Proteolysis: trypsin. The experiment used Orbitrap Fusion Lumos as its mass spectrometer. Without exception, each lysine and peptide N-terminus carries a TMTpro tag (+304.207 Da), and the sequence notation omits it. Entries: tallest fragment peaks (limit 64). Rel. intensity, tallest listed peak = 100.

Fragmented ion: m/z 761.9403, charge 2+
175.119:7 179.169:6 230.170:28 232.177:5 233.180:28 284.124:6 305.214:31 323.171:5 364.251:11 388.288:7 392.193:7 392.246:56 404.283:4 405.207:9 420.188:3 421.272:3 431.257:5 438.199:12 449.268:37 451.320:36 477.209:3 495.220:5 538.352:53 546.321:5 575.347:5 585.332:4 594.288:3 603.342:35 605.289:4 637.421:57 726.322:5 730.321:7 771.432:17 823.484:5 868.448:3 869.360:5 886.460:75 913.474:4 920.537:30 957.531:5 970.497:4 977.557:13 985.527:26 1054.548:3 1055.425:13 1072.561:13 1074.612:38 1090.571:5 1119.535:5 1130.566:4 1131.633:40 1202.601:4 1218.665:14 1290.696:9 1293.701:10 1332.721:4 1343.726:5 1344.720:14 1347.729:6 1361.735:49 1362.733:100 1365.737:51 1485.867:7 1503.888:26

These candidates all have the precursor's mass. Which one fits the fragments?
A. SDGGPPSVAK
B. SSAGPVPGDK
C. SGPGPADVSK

C: SGPGPADVSK. Match counts for b and y ions: 4 for A, 5 for B and 16 for C.

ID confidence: very strong
Assignments: 451.320 y1; 538.352 y2; 637.421 y3; 823.484 y5; 920.537 y6; 977.557 y7; 1074.612 y8; 1131.633 y9; 392.246 b1; 449.268 b2; 546.321 b3; 603.342 b4; 771.432 b6; 886.460 b7; 985.527 b8; 1072.561 b9; 431.257 b2-H2O; 585.332 b4-H2O; 868.448 b7-H2O; 1054.548 b9-H2O; 364.251 a1; 421.272 a2; 575.347 a4; 957.531 a8; 284.124 internal PAD; 323.171 internal PGPA; 438.199 internal PGPAD; 305.214 tag ion